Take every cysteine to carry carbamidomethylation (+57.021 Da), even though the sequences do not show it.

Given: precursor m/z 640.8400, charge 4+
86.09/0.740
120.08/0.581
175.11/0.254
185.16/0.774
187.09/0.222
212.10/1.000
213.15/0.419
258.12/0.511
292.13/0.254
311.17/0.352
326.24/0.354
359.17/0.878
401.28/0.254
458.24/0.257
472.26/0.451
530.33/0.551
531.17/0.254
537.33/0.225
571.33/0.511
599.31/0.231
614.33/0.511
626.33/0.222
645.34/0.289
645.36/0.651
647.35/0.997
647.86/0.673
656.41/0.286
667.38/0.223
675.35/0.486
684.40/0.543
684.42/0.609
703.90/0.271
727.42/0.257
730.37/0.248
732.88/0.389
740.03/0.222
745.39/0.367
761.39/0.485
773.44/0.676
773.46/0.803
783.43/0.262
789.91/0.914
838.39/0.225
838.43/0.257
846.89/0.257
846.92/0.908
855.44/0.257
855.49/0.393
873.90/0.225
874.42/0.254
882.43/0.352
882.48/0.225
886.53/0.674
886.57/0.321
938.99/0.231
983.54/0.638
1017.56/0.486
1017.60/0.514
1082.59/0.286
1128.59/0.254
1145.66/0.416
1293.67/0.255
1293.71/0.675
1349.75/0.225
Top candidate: VILPNFLANGGDGFQMIKDELLR
Chance of being right: 0.99
Other candidates: none found
PTMs: none
Chemical formula: C116H186N30O33S
Theoretical neutral mass: 2559.3519 Da
Bonds covered: 14 of 22
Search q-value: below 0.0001
Source protein: 5'-nucleotidase (NT5E, P21589)
Residues: 495-517
Marked peaks: 789.91 = y14 2+; 846.92 = y15 2+; 773.46 = y6; 86.09 = immonium L/I; 886.53 = y7; 645.36 = y5; 120.08 = immonium F; 530.33 = y4; 684.40 = b6; 675.35 = y11 2+; 1017.56 = y8; 761.39 = y13 2+; 472.26 = internal LPNF; 732.88 = y12 2+; 326.24 = b3; 882.43 = y16 2+; 656.41 = a6; 401.28 = y3; 1128.59 = y9-NH3; 938.99 = y17 2+; 1349.75 = y11; 667.38 = b6-NH3; 626.33 = y17 3+

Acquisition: Sampled organism(s): Homo sapiens. Protease: trypsin. Note that the instrument was TripleTOF 5600.